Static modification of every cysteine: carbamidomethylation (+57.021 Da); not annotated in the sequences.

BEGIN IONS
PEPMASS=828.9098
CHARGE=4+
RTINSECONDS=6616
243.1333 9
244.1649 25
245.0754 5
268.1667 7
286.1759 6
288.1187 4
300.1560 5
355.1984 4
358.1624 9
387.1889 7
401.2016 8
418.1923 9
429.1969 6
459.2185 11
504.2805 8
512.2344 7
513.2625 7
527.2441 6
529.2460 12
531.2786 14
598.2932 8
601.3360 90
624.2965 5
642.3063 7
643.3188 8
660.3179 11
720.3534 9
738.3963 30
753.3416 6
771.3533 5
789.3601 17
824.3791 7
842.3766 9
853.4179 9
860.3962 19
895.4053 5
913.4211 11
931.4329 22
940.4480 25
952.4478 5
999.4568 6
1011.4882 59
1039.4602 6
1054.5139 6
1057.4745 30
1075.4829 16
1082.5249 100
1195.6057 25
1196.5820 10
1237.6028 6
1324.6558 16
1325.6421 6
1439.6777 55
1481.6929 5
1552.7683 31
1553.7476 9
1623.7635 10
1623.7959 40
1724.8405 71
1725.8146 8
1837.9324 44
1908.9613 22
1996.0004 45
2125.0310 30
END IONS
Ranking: {"TSTQLEEAASGLESAITALDEIAASDHPPYPK": "near certain"}
Modified residues: none | Calculated mass: 3311.6045 Da | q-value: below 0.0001 | Protein: Tetratricopeptide repeat protein 1 (SMACR_08103, A0A8S8ZQF8) | Precursor neutral mass: 3311.610 Da
Ion assignments:
244.1649	y2
504.2805	y4
601.3360	y5
738.3963	y6
853.4179	y7
940.4480	y8
1011.4882	y9
1082.5249	y10
1195.6057	y11
1324.6558	y12
1439.6777	y13
1552.7683	y14
1623.7959	y15
1724.8405	y16
1837.9324	y17
1908.9613	y18
1996.0004	y19
2125.0310	y20
418.1923	b4
531.2786	b5
660.3179	b6
789.3601	b7
860.3962	b8
931.4329	b9
1075.4829	b11
1054.5139	y20-NH3++
1553.7476	y30-H2O++
513.2625	b5-H2O
642.3063	b6-H2O
771.3533	b7-H2O
913.4211	b9-H2O
1057.4745	b11-H2O
243.1333	LE internal
245.0754	DE internal
268.1667	AIT-H2O internal
286.1759	AIT internal
288.1187	ESA internal
300.1560	GLE internal
358.1624	LDE internal
387.1889	SGLE internal
401.2016	LESA internal
429.1969	ALDE internal

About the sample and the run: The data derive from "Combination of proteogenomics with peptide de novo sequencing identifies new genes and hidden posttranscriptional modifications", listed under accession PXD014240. The specimen is from Sordaria macrospora. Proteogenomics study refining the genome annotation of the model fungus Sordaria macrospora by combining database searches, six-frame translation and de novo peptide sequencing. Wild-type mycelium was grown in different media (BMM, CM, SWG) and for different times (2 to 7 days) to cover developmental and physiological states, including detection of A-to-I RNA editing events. Recorded for this sample: strain: R19027 (wild type); genotype: wild type; genome: PRJNA391581; material: mycelium; time: 7 days; medium: BMM liquid medium; method: trypsin digestion, pH 8. Digested with trypsin.